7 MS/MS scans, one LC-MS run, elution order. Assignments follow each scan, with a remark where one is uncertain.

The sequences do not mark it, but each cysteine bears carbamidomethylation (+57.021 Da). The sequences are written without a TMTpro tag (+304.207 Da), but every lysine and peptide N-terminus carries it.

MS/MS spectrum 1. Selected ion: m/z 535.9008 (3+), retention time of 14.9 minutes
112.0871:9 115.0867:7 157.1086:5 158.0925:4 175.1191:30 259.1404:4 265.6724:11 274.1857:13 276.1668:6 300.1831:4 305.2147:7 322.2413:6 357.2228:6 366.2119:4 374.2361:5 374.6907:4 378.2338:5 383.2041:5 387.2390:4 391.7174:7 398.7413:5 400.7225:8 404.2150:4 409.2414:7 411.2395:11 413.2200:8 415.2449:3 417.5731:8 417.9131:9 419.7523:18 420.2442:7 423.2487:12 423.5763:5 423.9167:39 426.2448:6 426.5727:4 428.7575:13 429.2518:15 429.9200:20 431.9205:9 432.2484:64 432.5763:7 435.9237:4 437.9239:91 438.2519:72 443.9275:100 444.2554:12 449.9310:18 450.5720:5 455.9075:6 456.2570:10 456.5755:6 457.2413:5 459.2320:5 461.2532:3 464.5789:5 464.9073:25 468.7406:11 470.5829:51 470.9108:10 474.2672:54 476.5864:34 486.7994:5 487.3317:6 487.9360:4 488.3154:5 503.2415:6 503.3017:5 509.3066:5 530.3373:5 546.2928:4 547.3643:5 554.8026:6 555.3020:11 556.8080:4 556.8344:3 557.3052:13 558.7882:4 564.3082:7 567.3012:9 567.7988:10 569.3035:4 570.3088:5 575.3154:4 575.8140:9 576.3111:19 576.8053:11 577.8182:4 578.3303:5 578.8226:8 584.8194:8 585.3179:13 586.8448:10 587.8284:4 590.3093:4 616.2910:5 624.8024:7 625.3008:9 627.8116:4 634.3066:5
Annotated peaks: 112.0871 -> R-NH3 immonium, 157.1086 -> y1-H2O, 158.0925 -> y1-NH3, 175.1191 -> y1, 259.1404 -> y2-NH3, 276.1668 -> y2, 305.2147 -> cleaved tag, 413.2200 -> y4-NH3, 420.2442 -> b1, 503.2415 -> precursor-H3PO4+++
Sequence: DNDSCVT(ph)PGTR (65%); DNDS(ph)CVTPGTR (20%); other (15%)
The doubt is over which residue is modified.
Protein match: Suppressor of cytokine signaling 5 (SOCS5, O75159) | Protein's organism: Homo sapiens

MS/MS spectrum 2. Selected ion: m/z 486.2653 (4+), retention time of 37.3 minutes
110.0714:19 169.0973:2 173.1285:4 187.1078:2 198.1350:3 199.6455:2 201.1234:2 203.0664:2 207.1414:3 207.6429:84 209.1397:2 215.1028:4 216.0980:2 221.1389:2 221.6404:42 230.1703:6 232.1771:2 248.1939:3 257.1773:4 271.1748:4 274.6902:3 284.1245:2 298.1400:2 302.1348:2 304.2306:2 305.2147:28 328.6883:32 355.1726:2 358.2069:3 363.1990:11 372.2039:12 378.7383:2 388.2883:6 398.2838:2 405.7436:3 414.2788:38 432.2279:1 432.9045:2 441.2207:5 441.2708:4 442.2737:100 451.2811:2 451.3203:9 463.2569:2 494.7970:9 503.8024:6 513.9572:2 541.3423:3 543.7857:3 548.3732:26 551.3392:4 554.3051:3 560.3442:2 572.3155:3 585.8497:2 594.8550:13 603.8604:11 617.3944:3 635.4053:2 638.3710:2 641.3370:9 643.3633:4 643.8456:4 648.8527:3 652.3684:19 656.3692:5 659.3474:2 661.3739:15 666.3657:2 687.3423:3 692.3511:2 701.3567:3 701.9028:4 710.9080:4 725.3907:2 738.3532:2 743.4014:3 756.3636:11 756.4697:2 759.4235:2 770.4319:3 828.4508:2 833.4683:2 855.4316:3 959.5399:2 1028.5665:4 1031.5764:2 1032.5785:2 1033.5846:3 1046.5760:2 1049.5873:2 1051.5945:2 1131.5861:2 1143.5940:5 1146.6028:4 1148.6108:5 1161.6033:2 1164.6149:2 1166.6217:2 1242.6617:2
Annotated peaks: 110.0714 -> H immonium, 173.1285 -> internal SL-CO, 187.1078 -> internal VD-CO, 201.1234 -> internal SL, 203.0664 -> internal DS, 215.1028 -> internal VD, 221.6404 -> b1++, 271.1748 -> b2++, 274.6902 -> y2++, 284.1245 -> internal VDS-H2O, 302.1348 -> internal VDS, 305.2147 -> cleaved tag, 328.6883 -> b3++, 363.1990 -> b4-H2O++, 372.2039 -> b4++, 414.2788 -> a1, 442.2737 -> b1, 451.2811 -> y5-H2O++, 451.3203 -> y1, 463.2569 -> b6-H3PO4++, 494.7970 -> y6-H3PO4++, 541.3423 -> b2, 543.7857 -> y6++, 548.3732 -> y2, 551.3392 -> y7-H3PO4++, 594.8550 -> y8-H3PO4++, 617.3944 -> y3-H2O, 635.4053 -> y3, 643.8456 -> y8++, 648.8527 -> b9-H3PO4++, 652.3684 -> y9-H3PO4++, 656.3692 -> b3, 692.3511 -> y9-H2O++, 701.3567 -> y9++, 701.9028 -> y10-H3PO4++, 725.3907 -> b4-H2O, 743.4014 -> b4
Sequence: HVDSLS(ph)QRSPK (90%); HVDSLSQRS(ph)PK (10%)
The doubt is over which residue is modified.
Modified residues: phosphorylation on S6 | Elemental formula: C68[13C]14H139N20[15N]4O27P | Cleavages seen: 8 of 10 | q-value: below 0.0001 | Protein match: Septin-9 (SEPTIN9, Q9UHD8) | Protein's organism: Homo sapiens

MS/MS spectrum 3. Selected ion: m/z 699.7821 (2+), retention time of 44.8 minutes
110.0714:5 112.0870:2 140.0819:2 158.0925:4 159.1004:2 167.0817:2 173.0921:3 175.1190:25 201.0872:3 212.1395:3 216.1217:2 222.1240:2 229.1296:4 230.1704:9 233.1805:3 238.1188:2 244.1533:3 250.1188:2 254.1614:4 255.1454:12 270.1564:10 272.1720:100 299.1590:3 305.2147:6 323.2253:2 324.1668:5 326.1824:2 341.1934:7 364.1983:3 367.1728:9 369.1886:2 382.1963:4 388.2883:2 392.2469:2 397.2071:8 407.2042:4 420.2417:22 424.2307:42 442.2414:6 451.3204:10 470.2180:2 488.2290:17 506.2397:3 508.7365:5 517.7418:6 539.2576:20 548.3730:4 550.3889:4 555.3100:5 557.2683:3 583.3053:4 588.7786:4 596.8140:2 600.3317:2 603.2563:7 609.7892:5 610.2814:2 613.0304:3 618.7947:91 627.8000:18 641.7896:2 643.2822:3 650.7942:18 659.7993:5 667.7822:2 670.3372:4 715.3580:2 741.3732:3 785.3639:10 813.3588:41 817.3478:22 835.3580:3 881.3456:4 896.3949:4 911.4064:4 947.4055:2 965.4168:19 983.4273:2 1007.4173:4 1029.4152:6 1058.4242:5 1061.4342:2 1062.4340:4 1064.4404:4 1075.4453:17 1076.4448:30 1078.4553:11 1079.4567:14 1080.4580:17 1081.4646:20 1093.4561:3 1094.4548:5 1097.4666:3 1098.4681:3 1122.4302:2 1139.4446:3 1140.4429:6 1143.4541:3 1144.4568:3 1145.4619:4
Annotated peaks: 112.0870 -> R-NH3 immonium, 158.0925 -> y1-NH3, 175.1190 -> y1, 254.1614 -> y2-H2O, 255.1454 -> y2-NH3, 272.1720 -> y2, 305.2147 -> cleaved tag, 341.1934 -> y3-H3PO4, 392.2469 -> a1, 420.2417 -> b1, 488.2290 -> y4-H3PO4, 555.3100 -> a2, 583.3053 -> b2, 603.2563 -> y5-H3PO4, 650.7942 -> precursor-H3PO4++, 667.7822 -> precursor-CH4SO++, 670.3372 -> a3, 785.3639 -> a4, 813.3588 -> b4, 881.3456 -> y7-H3PO4, 896.3949 -> b5-CH4SO, 1029.4152 -> b6-H3PO4
Sequence: DYDDM(ox)S(ph)PR (99%)
Modified residues: oxidation on M5 and phosphorylation on S6 | Elemental formula: C48[13C]7H85N12[15N]2O24PS | Cleavages seen: 5 of 7 | Protein match: Heterogeneous nuclear ribonucleoprotein K (HNRNPK, P61978) | Protein's organism: Homo sapiens

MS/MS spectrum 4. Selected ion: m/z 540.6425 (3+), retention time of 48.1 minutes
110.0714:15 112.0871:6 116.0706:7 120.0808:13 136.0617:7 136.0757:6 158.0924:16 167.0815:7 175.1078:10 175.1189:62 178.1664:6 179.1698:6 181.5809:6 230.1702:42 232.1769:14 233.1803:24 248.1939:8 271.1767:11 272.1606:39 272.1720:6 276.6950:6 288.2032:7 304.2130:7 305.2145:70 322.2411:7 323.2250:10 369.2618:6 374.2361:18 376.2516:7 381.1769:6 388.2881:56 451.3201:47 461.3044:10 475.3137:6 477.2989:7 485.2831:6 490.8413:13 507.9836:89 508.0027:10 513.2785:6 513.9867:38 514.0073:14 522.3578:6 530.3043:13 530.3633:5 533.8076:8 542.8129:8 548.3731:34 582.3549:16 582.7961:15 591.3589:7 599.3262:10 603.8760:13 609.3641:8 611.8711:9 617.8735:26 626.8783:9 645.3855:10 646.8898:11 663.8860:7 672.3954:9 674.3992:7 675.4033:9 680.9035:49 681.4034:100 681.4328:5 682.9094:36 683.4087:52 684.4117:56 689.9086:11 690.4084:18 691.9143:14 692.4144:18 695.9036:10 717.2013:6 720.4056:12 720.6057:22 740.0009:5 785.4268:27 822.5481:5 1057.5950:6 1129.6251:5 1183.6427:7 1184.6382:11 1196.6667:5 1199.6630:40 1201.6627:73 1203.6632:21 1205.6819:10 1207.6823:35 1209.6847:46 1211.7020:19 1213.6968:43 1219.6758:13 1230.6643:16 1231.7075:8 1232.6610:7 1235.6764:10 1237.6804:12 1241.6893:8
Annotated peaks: 112.0871 -> R-NH3 immonium, 158.0924 -> y1-NH3, 175.1189 -> y1, 271.1767 -> y2-NH3, 288.2032 -> y2, 305.2145 -> cleaved tag, 369.2618 -> b1++, 507.9836 -> precursor-H3PO4+++, 513.2785 -> y5-NH3, 530.3043 -> y5, 582.3549 -> b6-H3PO4++, 599.3262 -> y6-H3PO4, 617.8735 -> b7-H3PO4++, 785.4268 -> y8-H3PO4
Sequence: KSVS(ph)NGALR (95%)
Modified residues: phosphorylation on S4 | Elemental formula: C54[13C]14H121N16[15N]4O22P | Cleavages seen: 4 of 8 | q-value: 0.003 | Protein match: Tyrosine-protein phosphatase non-receptor type 14 (PTPN14, Q15678) | Protein's organism: Homo sapiens

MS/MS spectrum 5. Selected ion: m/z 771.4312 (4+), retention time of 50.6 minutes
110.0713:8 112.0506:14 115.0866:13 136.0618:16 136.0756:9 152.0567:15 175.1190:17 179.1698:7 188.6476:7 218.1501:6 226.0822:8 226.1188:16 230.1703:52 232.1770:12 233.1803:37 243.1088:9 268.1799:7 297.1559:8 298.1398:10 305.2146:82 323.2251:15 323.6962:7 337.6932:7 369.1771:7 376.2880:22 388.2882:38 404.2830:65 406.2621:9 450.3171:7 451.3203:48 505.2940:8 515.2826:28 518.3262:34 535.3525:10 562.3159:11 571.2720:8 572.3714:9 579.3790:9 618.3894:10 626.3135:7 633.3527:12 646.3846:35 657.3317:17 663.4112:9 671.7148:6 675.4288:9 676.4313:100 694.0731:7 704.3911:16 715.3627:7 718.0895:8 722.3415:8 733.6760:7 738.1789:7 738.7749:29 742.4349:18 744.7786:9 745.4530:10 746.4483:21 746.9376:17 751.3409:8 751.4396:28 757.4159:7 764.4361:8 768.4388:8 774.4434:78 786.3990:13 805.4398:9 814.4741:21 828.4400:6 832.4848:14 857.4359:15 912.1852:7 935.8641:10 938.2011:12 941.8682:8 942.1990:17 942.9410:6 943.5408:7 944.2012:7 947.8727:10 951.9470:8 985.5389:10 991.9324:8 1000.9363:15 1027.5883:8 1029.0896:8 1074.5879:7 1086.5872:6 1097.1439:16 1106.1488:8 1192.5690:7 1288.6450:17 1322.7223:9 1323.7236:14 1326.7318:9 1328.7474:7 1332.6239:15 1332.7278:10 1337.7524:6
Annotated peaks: 305.2146 -> cleaved tag, 376.2880 -> a1, 404.2830 -> b1, 451.3203 -> y1, 518.3262 -> b2, 579.3790 -> y2, 618.3894 -> a3, 646.3846 -> b3, 676.4313 -> y3, 745.4530 -> y4-H3PO4, 746.4483 -> a4, 746.9376 -> precursor-H3PO4++++, 757.4159 -> b4-NH3, 774.4434 -> b4, 832.4848 -> y5-H3PO4, 985.5389 -> b6, 1086.5872 -> b7, 1106.1488 -> y12-H3PO4++, 1288.6450 -> b9
Sequence: VNQQPNTSDKKSS(ph)PQK (90%); VNQQPNTSDKKS(ph)SPQK (5%)
The doubt is over which residue is modified.
Modified residues: phosphorylation on S13 | Elemental formula: C105[13C]28H225N28[15N]8O43P | Cleavages seen: 10 of 15 | Protein match: Ubiquitin carboxyl-terminal hydrolase 14 (USP14, P54578) | Protein's organism: Homo sapiens

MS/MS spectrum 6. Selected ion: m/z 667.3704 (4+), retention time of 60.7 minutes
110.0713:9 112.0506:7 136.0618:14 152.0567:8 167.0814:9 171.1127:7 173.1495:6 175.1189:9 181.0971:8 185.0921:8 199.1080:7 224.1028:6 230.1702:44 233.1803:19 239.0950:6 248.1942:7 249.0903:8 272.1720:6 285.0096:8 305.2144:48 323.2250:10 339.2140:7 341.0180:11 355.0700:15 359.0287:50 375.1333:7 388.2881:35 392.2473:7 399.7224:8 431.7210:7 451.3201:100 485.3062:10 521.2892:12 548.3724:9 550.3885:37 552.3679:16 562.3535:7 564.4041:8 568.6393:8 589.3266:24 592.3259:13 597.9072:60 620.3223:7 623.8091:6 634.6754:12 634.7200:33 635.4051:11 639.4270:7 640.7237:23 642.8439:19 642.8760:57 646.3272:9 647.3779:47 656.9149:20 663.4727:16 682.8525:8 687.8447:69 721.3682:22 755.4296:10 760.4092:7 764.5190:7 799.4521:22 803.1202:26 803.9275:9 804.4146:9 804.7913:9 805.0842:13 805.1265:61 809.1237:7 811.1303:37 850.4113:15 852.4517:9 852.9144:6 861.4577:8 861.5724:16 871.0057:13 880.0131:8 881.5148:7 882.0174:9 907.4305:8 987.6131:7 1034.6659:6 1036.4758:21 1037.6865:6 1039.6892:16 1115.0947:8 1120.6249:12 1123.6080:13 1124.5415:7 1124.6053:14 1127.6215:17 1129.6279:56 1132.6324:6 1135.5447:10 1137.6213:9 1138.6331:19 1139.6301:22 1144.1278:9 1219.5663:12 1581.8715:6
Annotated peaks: 305.2144 -> cleaved tag, 392.2473 -> b1, 451.3201 -> y1, 521.2892 -> b2, 564.4041 -> y2, 592.3259 -> b3, 597.9072 -> y5++, 639.4270 -> y6-H3PO4++, 642.8760 -> precursor-H3PO4++++, 646.3272 -> b9++, 687.8447 -> b10-H3PO4++, 721.3682 -> b4, 850.4113 -> b5, 907.4305 -> b6, 1036.4758 -> b7, 1135.5447 -> b8
Sequence: SEAEEGEVRT(ph)PTKIK (99%)
Modified residues: phosphorylation on T10 | Elemental formula: C94[13C]21H196N23[15N]6O39P | Cleavages seen: 12 of 14 | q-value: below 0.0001 | Protein match: Band 4.1-like protein 1 (EPB41L1, Q9H4G0) | Protein's organism: Homo sapiens

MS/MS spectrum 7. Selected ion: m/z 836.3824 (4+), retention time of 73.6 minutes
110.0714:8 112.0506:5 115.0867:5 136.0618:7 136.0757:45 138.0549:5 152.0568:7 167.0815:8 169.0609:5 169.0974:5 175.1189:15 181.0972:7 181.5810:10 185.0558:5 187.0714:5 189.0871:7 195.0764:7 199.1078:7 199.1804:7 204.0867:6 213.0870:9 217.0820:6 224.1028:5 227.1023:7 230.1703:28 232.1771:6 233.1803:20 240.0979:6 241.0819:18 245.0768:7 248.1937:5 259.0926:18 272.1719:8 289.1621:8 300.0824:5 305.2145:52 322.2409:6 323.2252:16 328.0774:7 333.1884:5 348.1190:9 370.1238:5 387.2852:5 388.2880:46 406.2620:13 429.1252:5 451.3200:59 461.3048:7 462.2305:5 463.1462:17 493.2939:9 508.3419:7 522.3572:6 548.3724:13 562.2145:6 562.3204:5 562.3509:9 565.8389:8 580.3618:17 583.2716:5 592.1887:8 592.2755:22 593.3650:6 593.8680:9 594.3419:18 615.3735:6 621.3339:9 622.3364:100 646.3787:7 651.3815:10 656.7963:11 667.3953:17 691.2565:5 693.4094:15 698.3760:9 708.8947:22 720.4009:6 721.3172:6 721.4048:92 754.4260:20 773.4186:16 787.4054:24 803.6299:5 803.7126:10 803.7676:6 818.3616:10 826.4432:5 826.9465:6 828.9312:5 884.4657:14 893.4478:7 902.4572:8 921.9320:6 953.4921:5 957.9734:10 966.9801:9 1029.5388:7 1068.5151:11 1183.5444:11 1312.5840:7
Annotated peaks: 136.0757 -> Y immonium, 189.0871 -> internal SE-CO, 217.0820 -> internal SE, 241.0819 -> internal EE-H2O, 245.0768 -> internal DE, 259.0926 -> internal EE, 305.2145 -> cleaved tag, 406.2620 -> b1, 451.3200 -> y1, 493.2939 -> b2, 562.3509 -> y2-H2O, 580.3618 -> y2, 593.8680 -> y5++, 594.3419 -> a3, 622.3364 -> b3, 651.3815 -> y6++, 667.3953 -> y3, 693.4094 -> a4, 708.8947 -> y7++, 721.4048 -> b4, 754.4260 -> y4, 773.4186 -> y8++, 828.9312 -> y9-H2O++, 884.4657 -> b5, 893.4478 -> y10-H2O++, 902.4572 -> y10++, 953.4921 -> b6-H3PO4, 957.9734 -> y11-H2O++, 966.9801 -> y11++, 1068.5151 -> b7-H3PO4, 1183.5444 -> b8-H3PO4, 1312.5840 -> b9-H3PO4
Sequence: TSEVYS(ph)DDEEEEEDDKSSEK (99%)
Modified residues: phosphorylation on S6 | Elemental formula: C117[13C]21H216N25[15N]6O61P | Cleavages seen: 15 of 19 | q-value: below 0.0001 | Protein match: RNA polymerase-associated protein RTF1 homolog (RTF1, Q92541) | Protein's organism: Homo sapiens

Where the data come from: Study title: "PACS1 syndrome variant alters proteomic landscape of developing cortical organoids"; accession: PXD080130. This one is from Homo sapiens. Recorded for this sample: material: cortical organoids. Proteins were proteolysed with trypsin. Setup: Orbitrap Fusion Lumos, HCD.